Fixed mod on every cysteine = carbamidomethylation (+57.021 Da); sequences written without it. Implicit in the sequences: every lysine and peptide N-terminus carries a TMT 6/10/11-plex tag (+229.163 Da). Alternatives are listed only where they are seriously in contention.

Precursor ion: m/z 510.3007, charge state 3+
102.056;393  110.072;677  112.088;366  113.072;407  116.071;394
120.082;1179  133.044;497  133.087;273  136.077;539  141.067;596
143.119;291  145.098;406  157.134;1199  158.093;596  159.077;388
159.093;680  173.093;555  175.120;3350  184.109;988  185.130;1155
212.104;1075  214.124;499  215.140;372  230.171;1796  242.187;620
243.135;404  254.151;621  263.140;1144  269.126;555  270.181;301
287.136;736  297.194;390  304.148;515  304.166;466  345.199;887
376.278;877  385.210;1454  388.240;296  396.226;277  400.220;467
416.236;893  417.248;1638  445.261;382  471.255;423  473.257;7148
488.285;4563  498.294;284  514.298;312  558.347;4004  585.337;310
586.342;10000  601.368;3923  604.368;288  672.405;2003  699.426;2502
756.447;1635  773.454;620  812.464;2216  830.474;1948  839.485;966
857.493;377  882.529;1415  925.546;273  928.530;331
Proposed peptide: DAGLLGTALALER, 99%
Molecular formula: C64[13C]4H118N17[15N]O21
Precursor error: -1.4 ppm
Backbone bonds with an ion: 12 of 12
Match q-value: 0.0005
Neutral mass: 1527.880 Da
Residues whose order the peaks leave open: none
Labelled peaks: immonium E 102.056, immonium R-NH3 112.088, int GT-H2O 141.067, int TA-CO 145.098, int AL-CO 157.134, y1-NH3+ 158.093, int GT 159.077, int TA 173.093, y1+ 175.120, int AL 185.130, int LE-CO 215.140, tag ion 230.171, int LE 243.135, y2-NH3+ 287.136, y2+ 304.166, b1+ 345.199, a2+ 388.240, y3-NH3+ 400.220, b2+ 416.236, y3+ 417.248, a3+ 445.261, y4-NH3+ 471.255, b3+ 473.257, y4+ 488.285, a4+ 558.347, b4+ 586.342, y5+ 601.368, y6+ 672.405, b5+ 699.426, b6+ 756.447, y7+ 773.454, y8-H2O+ 812.464, y8+ 830.474, b7-H2O+ 839.485, b7+ 857.493, y9-H2O+ 925.546, b8+ 928.530

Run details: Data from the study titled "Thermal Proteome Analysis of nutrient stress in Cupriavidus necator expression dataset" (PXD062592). Sample source (organism): Cupriavidus necator H16. Experimental condition: strain: H16; material: cells. The digesting enzyme was trypsin. The peptides were measured on Q Exactive. Fragment m/z values are singly charged equivalents where a charge could be assigned, and as recorded otherwise.